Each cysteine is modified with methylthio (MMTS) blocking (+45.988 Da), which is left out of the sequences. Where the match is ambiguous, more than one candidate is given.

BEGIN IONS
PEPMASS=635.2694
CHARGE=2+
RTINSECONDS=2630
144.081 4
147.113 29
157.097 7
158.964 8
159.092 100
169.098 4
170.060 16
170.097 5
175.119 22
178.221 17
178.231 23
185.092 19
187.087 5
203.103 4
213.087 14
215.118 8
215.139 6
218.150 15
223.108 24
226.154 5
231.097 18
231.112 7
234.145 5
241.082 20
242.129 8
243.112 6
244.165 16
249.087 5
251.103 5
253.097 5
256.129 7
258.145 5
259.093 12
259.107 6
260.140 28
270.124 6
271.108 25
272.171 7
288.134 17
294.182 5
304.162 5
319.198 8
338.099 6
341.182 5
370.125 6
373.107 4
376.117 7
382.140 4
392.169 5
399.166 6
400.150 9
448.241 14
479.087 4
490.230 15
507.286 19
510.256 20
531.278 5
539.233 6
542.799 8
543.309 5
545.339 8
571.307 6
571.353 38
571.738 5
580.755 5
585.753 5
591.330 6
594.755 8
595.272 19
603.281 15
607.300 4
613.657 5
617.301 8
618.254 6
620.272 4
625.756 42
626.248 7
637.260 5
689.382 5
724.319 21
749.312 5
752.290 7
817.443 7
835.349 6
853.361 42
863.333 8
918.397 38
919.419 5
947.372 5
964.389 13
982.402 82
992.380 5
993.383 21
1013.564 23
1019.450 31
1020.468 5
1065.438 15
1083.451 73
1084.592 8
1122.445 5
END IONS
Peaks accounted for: 147.113: y1 +K | 218.150: y2 +A | 319.198: y3 +T | 448.241: y4 +E | 595.272: y5 +M(+15.99) | 724.319: y6 +E | 853.361: y7 +E | 982.402: y8 +E | 1083.451: y9 +T | 288.134: b2 +WT | 531.278: y5-CH4SO | 835.349: y7-H2O | 964.389: y8-H2O | 1019.450: y9-CH4SO | 1065.438: y9-H2O | 270.124: b2-H2O | 399.166: b3-H2O | 260.140: a2 | 159.092: imm(W)
Peptide candidates:
  WTEEEM(+15.99)ETAK | 99%
Molecular formula: C53H80N12O22S; Theoretical neutral mass: 1268.5231 Da; Mass error: +0.9 ppm; Share of listed intensity explained: 40%; Cleavages seen: 9 of 9; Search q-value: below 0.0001; From protein: Nuclear receptor corepressor 2 (Ncor2, Q9WU42); Protein positions: 611-620; Precursor neutral mass: 1268.524 Da; Stretches of unproven order: none

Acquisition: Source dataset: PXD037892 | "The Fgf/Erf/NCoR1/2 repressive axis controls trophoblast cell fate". The material is from Mus musculus. Enzyme: trypsin. The experiment used HCD for fragmentation.